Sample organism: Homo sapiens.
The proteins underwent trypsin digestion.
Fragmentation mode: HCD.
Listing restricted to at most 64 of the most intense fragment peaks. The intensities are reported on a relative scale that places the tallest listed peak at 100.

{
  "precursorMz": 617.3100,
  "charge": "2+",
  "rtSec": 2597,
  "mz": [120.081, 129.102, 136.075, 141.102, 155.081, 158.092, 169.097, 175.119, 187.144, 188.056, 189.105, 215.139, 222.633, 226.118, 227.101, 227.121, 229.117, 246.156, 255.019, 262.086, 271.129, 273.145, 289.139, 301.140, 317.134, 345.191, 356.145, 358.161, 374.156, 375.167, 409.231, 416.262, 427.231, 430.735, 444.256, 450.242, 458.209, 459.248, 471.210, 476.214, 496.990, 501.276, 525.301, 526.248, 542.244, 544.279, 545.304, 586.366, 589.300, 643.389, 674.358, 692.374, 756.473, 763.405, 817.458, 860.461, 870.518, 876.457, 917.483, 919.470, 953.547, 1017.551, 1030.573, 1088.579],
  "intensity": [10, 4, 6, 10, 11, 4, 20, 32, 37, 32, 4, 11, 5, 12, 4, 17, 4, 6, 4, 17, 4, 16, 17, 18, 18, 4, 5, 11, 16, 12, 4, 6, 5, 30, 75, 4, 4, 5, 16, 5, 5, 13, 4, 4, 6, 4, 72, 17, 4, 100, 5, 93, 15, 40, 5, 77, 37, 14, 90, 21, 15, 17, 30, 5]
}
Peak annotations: y1 +R = 175.119, y4 +PAT = 444.256, y5 +T = 545.304, y6 +F = 692.374, y7 +A = 763.405, y8 +P = 860.461, y8^2 = 430.735, y9 +G = 917.483, y9^2 = 459.248, y10 +L = 1030.573, b2 +(+43.01)-C(+57.02)L = 317.134, b3 +G = 374.156, b4 +P = 471.210, b5 +A = 542.244, y1-NH3 = 158.092, y4-NH3 = 427.231, y6-H2O = 674.358, y9-H2O^2 = 450.242, b3-H2O = 356.145, internal-PA-CO = 141.102, internal-GP = 155.081, internal-PA = 169.097, internal-GPA = 226.118, imm. F = 120.081
ID: (+43.01)-C(+57.02)LGPAFTPATR
Conf.: 90%
Other possibilities: none close
Matched intensity: 56%
Backbone bonds with an ion: 8 of 10
Observed mass: 1232.605 Da
Stretches of unproven order: P8-T10